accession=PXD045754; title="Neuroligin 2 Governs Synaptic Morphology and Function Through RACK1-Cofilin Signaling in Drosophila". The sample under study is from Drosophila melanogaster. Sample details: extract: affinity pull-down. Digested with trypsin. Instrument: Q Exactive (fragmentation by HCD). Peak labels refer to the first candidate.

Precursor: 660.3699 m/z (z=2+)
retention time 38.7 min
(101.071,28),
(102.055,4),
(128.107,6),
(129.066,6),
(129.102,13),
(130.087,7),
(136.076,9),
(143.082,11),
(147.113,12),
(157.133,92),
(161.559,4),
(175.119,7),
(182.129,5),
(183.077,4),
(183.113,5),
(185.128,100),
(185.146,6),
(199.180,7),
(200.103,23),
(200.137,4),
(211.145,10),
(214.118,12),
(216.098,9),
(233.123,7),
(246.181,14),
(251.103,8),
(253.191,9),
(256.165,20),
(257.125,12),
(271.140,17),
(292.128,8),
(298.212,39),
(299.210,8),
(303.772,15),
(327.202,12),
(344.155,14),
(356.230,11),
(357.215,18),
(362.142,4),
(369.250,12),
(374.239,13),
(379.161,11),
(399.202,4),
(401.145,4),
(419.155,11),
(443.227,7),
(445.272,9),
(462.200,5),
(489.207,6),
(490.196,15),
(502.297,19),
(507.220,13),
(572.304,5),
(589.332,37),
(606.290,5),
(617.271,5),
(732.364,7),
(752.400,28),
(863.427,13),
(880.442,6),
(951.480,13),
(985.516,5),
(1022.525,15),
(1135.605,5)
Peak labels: y1 147.113 | y2 246.181 | y3 374.239 | y4 445.272 | y5 502.297 | y6 589.332 | y7 752.400 | y8 880.442 | y9 951.480 | y10 1022.525 | y11 1135.605 | b2 185.128 | b3 298.212 | b4 369.250 | y1-H2O 129.102 | y1-NH3 130.087 | y3-H2O 356.230 | y3-NH3 357.215 | y6-NH3 572.304 | y8-NH3 863.427 | a2 157.133 | GA internal 129.066 | AA internal 143.082 | AQ internal 200.103 | SGA internal 216.098 | YS internal 251.103 | IAA internal 256.165 | GAQ internal 257.125 | AAQ internal 271.140 | QY internal 292.128 | SGAQ internal 344.155 | QYS internal 379.161 | imm(Q) 101.071 | imm(Y) 136.076
Suggested sequence: ALIAAQYSGAQVK, 0.99
Formula: C59H98N16O18; Theoretical neutral mass: 1318.7245 Da; Mass error: +0.6 ppm; Bond coverage: 11 of 12; Taxon: Drosophila melanogaster; Order not shown by the fragments: A1-L2